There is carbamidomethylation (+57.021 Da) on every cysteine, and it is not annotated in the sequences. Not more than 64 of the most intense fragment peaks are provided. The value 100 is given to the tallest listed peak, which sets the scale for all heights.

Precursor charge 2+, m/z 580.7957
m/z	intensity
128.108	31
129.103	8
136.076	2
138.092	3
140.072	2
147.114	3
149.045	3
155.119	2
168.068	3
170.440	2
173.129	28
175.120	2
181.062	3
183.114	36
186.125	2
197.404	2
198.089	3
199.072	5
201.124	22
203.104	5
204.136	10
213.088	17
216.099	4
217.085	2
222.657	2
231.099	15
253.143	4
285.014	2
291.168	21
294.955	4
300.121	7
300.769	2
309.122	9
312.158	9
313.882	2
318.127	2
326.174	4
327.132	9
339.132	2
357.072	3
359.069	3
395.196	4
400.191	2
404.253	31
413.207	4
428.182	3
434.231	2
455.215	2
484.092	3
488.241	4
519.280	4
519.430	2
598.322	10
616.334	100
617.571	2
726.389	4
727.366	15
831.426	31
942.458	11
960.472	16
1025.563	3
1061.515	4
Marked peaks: {"y6": 616.334, "b2-H2O": 183.114, "y8": 831.426, "y4": 404.253, "a2": 173.129, "b2": 201.124, "y3": 291.168, "int PD": 213.088, "y9": 960.472, "int TE": 231.099, "y7-NH3": 727.366, "y9-H2O": 942.458, "y6-H2O": 598.322, "y2": 204.136, "b3-H2O": 312.158, "y1-H2O": 129.103, "int TE-CO": 203.104, "int ES-H2O": 199.072, "int PDL": 326.174, "y5": 519.280, "int SQ": 216.099, "y10": 1061.515, "int PDLS": 413.207, "y7-H2O": 726.389, "y1": 147.114, "int SQ-H2O": 198.089, "int SQPD": 428.182, "int ES": 217.085, "y2-H2O": 186.125}
Sequence: VTESQPDLSGK
Chance of being right: 99%
Monoisotopic mass: 1159.5721 Da; Precursor error: +4.1 ppm; Order not fixed by the main ion series: S4-Q5

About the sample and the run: The sample is from Homo sapiens. Precursors were fragmented using HCD.